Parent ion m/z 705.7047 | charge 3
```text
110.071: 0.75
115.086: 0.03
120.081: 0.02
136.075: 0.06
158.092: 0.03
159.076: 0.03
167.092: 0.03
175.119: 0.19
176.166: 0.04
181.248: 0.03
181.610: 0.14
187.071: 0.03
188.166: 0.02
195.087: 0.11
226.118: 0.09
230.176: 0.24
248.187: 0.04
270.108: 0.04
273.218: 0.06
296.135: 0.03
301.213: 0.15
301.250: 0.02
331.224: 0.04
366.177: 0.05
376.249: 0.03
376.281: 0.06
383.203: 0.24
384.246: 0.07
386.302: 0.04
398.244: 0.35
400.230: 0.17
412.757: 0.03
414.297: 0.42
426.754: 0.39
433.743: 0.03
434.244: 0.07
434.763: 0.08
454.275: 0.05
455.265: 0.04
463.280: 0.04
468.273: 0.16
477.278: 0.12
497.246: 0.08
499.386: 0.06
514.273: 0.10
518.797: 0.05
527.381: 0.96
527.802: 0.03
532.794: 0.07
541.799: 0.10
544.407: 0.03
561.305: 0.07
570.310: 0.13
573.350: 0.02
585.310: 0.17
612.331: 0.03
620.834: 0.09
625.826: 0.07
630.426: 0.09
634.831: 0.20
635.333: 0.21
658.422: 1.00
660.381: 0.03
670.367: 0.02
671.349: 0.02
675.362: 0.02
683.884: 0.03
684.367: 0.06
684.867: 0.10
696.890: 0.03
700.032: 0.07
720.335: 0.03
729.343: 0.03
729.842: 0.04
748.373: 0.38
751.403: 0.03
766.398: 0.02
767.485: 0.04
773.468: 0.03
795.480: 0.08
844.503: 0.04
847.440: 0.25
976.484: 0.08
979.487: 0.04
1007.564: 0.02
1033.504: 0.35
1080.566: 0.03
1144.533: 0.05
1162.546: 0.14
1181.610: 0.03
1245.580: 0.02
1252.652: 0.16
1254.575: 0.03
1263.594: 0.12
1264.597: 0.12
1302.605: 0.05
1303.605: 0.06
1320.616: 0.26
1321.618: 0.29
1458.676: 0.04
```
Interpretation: (+229.16)-ALLMHGTEGEVYANPQR
Chance of being right: 0.99
Close rivals: none
Molecular formula: C89[13C]4H148N25[15N]O28S; From protein: Uncharacterized protein YbiB (ybiB, P30177); Residues: 222-238; Neutral mass: 2114.092 Da; Order taken from the database: P15-Q16
Interpreted peaks:
658.42	b4+
527.38	b3+
110.07	imm H
414.30	b2+
426.75	b6++
748.37	y6+
398.24	b5++
1033.50	y9+
1321.62	y12+ isotope
1320.62	y12+
847.44	y7+
383.20	y3-NH3+
635.33	b10++ isotope
634.83	b10++
175.12	y1+
400.23	y3+
585.31	y5+
468.27	b7-H2O++
301.21	b1+
1162.55	y10+
570.31	b9++
1264.60	y11+ isotope
1263.59	y11+
477.28	b7++
195.09	internal-HG
541.80	b8++
514.27	y4+
684.87	b11++ isotope
630.43	a4+
226.12	internal-PQ
976.48	y8+
497.25	y4-NH3+
795.48	b5+
625.83	b10-H2O++
700.03	prec-NH3+++
561.31	b9-H2O++
532.79	b8-H2O++
684.37	b11++
499.39	a3+
136.08	imm Y
1303.61	y12-NH3+
366.18	y6-NH3++
1144.53	y10-H2O+
1302.61	y12-H2O+
386.30	a2+
729.84	y13++ isotope
767.49	a5+
167.09	internal-HG-CO
158.09	y1-NH3+
720.34	y13-H2O++
159.08	internal-GT
729.34	y13++
187.07	internal-EG
296.14	internal-HGT
1245.58	y11-H2O+
675.36	b11-H2O++

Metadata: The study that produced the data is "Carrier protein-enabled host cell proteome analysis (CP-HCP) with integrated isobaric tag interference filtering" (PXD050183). The sample was taken from Escherichia coli. Experimental condition: strain: DH5-alpha; material: cell lysate digest; medium: LB broth. Protein cleavage by trypsin. Recorded with HCD fragmentation (instrument: Orbitrap Fusion).